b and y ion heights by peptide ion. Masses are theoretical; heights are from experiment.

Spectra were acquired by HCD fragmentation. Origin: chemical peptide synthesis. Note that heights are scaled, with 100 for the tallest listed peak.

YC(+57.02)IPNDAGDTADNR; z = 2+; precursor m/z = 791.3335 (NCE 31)
{1145.48, 100} "y11"
{324.10, 69} "b2"
{289.16, 22} "y2"
{573.24, 20} "y11(2+)"
{819.36, 18} "y8"
{576.27, 16} "y5"
{748.32, 12} "y7"
{1258.57, 9} "y12"
{1048.43, 8} "y10"
{934.39, 7} "y9"
{629.79, 6} "y12(2+)"
{437.19, 5} "b3"
{475.23, 2} "y4"
{404.19, 2} "y3"
{691.30, 2} "y6"
{175.12, 2} "y1"
{524.72, 1} "y10(2+)"

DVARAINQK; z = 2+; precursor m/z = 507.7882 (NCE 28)
{450.27, 100} "y8(2+)"
{147.11, 61} "y1"
{740.40, 59} "b7"
{868.46, 51} "b8"
{626.36, 48} "b6"
{389.21, 18} "y3"
{215.10, 12} "b2"
{513.28, 11} "b5"
{800.47, 11} "y7"
{400.74, 11} "y7(2+)"
{442.24, 10} "b4"
{275.17, 8} "y2"
{573.34, 7} "y5"
{370.71, 6} "b7(2+)"
{729.44, 4} "y6"
{434.74, 3} "b8(2+)"

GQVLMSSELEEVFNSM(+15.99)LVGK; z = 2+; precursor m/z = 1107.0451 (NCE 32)
{285.16, 100} "b3"
{186.09, 84} "b2"
{204.13, 50} "y2"
{398.24, 28} "b4"
{911.47, 28} "y8"
{303.20, 18} "y3"
{764.40, 18} "y7"
{650.35, 14} "y6"
{416.29, 12} "y4"
{529.28, 12} "b5"
{1010.53, 12} "y9"
{1268.62, 12} "y11"
{1139.58, 9} "y10"
{147.11, 8} "y1"
{563.32, 7} "y5"
{1381.70, 7} "y12"
{616.31, 6} "b6"
{832.39, 5} "b8"
{945.47, 5} "b9"
{1203.56, 2} "b11"
{1074.51, 2} "b10"
{1684.81, 2} "y15"

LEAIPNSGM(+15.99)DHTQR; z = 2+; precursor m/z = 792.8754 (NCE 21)
{1158.50, 100} "y10"
{579.75, 98} "y10(2+)"
{314.17, 47} "b3"
{427.26, 27} "b4"
{671.81, 21} "y12(2+)"
{636.29, 10} "y11(2+)"
{243.13, 5} "b2"
{541.28, 5} "y4"
{1061.44, 3} "y9"
{860.37, 3} "y7"
{404.23, 3} "y3"
{303.18, 3} "y2"

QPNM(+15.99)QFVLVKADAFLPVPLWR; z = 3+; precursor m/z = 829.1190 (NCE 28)
{767.46, 100} "y6"
{571.34, 21} "y4"
{1073.54, 14} "b9"
{880.54, 13} "y7"
{706.91, 10} "y12(2+)"
{1027.61, 10} "y8"
{1098.65, 9} "y9"
{861.39, 8} "b7"
{384.23, 7} "y6(2+)"
{974.48, 7} "b8"
{1213.67, 6} "y10"
{175.12, 5} "y1"
{1284.71, 4} "y11"
{694.36, 4} "b12(2+)"
{487.20, 4} "b4"
{615.26, 3} "b5"

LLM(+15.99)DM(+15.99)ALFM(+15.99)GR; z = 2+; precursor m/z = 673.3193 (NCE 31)
{526.24, 100} "y4"
{710.37, 63} "y6"
{972.43, 59} "y8"
{639.33, 57} "y5"
{227.18, 51} "b2"
{560.24, 42} "y9(2+)"
{379.18, 35} "y3"
{232.14, 34} "y2"
{1119.46, 29} "y9"
{857.40, 28} "y7"
{616.78, 26} "y10(2+)"
{374.21, 19} "b3"
{489.24, 12} "b4"
{175.12, 11} "y1"
{707.31, 10} "b6"
{820.39, 6} "b7"
{636.27, 6} "b5"
{429.20, 5} "y7(2+)"
{486.72, 3} "y8(2+)"
{967.46, 3} "b8"
{1232.55, 2} "y10"

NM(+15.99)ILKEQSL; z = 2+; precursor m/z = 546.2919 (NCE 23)
{262.09, 100} "b2"
{830.50, 95} "y7"
{717.41, 73} "y6"
{219.13, 47} "y2"
{375.17, 45} "b3"
{873.45, 38} "b7"
{604.33, 37} "y5"
{480.74, 32} "b8(2+)"
{488.25, 27} "b4"
{489.27, 14} "y8(2+)"
{132.10, 14} "y1"
{960.48, 10} "b8"
{437.23, 10} "b7(2+)"
{745.39, 7} "b6"
{347.19, 6} "y3"
{476.24, 5} "y4"
{616.35, 3} "b5"
{977.53, 1} "y8"
{373.20, 1} "b6(2+)"

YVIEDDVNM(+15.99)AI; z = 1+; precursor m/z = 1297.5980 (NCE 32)
{263.14, 100} "b2"
{735.32, 74} "b6"
{376.22, 40} "b3"
{464.22, 29} "y4"
{620.29, 25} "b5"
{834.39, 23} "b7"
{505.27, 21} "b4"
{350.17, 21} "y3"
{1095.47, 14} "b9"
{948.43, 14} "b8"
{563.29, 3} "y5"
{1166.50, 2} "b10"
{678.31, 2} "y6"

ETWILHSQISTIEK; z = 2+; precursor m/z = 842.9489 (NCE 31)
{1042.55, 100} "y9"
{1155.64, 98} "y10"
{905.49, 80} "y8"
{417.18, 80} "b3"
{147.11, 48} "y1"
{577.32, 44} "y5"
{276.16, 38} "y2"
{530.26, 32} "b4"
{521.78, 30} "y9(2+)"
{231.10, 26} "b2"
{1108.58, 24} "b9"
{727.90, 21} "y12(2+)"
{1268.72, 20} "y11"
{780.40, 19} "b6"
{578.32, 19} "y10(2+)"
{389.24, 18} "y3"
{995.49, 16} "b8"
{818.46, 14} "y7"
{490.29, 14} "y4"
{690.40, 13} "y6"
{867.44, 13} "b7"
{643.34, 10} "b5"
{634.86, 8} "y11(2+)"
{778.43, 8} "y13(2+)"
{1538.78, 8} "b13"
{1195.61, 6} "b10"
{1454.80, 4} "y12"
{1409.74, 3} "b12"
{498.25, 3} "b8(2+)"